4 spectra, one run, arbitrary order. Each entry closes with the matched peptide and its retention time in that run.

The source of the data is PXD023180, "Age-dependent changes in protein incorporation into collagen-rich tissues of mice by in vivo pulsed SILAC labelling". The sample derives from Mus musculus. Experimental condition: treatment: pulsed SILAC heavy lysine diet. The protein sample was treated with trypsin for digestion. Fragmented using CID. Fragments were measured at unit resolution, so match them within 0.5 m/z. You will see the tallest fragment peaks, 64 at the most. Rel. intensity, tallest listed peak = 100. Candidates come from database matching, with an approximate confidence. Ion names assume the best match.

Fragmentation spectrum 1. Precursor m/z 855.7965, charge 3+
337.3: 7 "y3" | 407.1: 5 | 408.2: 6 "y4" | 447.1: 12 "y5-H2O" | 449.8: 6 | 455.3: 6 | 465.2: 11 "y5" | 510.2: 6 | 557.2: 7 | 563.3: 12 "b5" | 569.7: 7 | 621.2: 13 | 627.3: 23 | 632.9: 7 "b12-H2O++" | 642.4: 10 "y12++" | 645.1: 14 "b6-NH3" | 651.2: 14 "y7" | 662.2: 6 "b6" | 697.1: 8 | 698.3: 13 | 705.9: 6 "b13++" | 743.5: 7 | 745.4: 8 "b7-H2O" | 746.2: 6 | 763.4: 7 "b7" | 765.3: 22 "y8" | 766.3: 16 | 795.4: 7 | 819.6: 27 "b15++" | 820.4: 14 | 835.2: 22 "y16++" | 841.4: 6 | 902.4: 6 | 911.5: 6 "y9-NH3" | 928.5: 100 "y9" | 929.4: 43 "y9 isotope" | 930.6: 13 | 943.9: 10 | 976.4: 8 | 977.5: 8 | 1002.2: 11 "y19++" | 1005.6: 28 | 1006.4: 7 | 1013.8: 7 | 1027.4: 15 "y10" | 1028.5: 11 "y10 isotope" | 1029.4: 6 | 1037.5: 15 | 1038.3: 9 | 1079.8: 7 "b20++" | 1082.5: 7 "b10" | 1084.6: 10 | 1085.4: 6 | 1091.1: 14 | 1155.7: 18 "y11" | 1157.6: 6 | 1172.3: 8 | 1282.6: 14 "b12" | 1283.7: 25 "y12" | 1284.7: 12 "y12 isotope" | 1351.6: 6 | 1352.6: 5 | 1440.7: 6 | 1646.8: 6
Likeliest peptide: VGNEYVTK[+6.0201]GQTVQQVYNSVGALAK[+6.0201] (99%)
Eluted at 50.0 min

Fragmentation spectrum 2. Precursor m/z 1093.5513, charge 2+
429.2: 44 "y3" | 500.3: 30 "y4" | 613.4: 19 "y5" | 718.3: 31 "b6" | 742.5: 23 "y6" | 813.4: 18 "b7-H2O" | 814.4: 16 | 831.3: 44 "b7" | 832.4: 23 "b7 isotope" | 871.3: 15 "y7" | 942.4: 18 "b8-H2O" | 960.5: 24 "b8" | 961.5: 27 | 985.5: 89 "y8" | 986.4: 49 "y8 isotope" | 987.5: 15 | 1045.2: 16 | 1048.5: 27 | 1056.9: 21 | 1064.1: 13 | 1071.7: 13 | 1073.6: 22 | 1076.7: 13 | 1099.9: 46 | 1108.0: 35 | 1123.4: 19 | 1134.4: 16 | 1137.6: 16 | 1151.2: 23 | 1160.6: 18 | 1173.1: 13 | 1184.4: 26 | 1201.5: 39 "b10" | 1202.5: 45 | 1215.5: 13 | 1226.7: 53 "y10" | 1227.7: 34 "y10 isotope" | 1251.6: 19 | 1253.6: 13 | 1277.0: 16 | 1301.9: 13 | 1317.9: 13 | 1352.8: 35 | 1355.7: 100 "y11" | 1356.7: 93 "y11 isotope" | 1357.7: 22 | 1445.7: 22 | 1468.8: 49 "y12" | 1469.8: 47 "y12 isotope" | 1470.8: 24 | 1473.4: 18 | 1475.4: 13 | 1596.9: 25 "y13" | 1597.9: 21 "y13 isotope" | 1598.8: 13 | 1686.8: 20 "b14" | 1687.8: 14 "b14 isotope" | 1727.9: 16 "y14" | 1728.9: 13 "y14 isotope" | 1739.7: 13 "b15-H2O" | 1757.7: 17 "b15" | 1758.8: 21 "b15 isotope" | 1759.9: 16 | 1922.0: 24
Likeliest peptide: TDLEMQIEQLNEELAYLK[+6.0201] (99%)
Eluted at 75.0 min

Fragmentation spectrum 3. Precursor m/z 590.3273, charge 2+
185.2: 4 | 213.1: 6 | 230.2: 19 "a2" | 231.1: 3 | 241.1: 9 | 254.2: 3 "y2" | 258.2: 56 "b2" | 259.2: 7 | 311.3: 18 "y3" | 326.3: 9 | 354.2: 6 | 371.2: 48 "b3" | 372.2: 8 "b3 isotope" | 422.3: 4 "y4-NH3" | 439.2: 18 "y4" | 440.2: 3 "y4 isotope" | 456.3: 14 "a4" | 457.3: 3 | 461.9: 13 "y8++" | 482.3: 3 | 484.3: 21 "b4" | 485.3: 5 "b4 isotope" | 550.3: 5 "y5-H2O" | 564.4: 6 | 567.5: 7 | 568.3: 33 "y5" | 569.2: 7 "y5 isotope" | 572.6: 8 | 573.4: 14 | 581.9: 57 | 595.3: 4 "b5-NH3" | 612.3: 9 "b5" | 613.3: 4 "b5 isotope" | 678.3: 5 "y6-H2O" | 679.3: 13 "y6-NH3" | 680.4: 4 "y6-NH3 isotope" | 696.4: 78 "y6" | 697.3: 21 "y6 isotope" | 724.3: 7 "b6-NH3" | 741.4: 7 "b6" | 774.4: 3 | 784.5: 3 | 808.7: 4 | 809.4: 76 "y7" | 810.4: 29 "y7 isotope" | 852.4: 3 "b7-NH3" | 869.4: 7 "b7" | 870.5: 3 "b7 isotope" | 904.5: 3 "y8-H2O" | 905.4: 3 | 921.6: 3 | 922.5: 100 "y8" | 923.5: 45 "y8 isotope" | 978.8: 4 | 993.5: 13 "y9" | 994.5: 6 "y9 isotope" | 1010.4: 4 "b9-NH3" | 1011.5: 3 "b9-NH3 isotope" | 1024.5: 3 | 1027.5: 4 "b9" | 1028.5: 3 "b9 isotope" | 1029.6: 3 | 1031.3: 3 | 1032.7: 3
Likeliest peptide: WALLQEQGTK[+6.0201] (99%)
Eluted at 44.8 min

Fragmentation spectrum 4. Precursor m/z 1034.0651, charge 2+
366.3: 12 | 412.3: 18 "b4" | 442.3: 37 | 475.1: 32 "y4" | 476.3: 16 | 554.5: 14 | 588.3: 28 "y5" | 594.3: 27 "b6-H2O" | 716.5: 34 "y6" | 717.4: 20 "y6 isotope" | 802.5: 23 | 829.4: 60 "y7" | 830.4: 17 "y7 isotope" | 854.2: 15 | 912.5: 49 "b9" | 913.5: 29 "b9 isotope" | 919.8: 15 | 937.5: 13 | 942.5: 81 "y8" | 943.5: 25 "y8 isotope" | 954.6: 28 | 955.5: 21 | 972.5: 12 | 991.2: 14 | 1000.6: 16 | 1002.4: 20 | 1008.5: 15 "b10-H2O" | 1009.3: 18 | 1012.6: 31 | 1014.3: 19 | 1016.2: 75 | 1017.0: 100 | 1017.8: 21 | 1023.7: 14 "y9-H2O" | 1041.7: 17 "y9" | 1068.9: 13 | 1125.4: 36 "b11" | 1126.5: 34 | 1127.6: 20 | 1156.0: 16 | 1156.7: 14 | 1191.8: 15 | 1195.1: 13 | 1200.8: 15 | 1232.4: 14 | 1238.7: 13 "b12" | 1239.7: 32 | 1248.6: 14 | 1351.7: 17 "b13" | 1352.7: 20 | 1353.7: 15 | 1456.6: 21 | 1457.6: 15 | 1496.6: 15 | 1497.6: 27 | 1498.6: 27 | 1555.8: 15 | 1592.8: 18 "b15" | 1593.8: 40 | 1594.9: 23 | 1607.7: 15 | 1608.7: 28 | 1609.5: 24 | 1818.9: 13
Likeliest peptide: [+43.0058]-ILAATVDNANVLLQIDNAR (90%)
Eluted at 78.7 min